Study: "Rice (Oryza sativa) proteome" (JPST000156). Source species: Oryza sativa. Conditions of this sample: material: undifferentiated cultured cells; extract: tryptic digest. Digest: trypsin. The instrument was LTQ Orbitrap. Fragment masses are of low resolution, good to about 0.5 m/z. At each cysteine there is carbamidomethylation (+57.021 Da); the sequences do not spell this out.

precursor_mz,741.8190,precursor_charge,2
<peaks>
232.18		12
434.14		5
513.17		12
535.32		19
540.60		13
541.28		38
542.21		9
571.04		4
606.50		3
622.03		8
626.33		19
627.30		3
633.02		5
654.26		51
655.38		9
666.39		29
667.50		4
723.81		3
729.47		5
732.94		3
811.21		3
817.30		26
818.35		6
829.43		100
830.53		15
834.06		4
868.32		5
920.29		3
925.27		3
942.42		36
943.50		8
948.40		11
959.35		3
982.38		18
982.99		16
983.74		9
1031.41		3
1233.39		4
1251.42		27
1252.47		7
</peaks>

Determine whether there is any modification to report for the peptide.
Yes, the peptide carries cyclisation to pyroglutamate on the N-terminus.

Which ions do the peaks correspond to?
232.18: y2
434.14: y4
513.17: a4
535.32: y5
540.60: y9(2+)
541.28: b4
542.21: b4+i
622.03: y10(2+)
626.33: a5 or b10(2+)
654.26: b5
655.38: b5+i
666.39: y6
667.50: y6+i
732.94: precursor-H2O(2+)
811.21: y7-H2O
817.30: b6
818.35: b6+i
829.43: y7
830.53: y7+i
942.42: y8
943.50: y8+i
948.40: b7
1031.41: b8-H2O
1233.39: b10-H2O
1251.42: b10
1252.47: b10+i

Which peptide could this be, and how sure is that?
[-17.0265]-QEYHIYMTSDGR
Match probability: 99%

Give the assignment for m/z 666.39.
m/z 666.39 is y6: the last 6 residues (MTSDGR), charge 1+.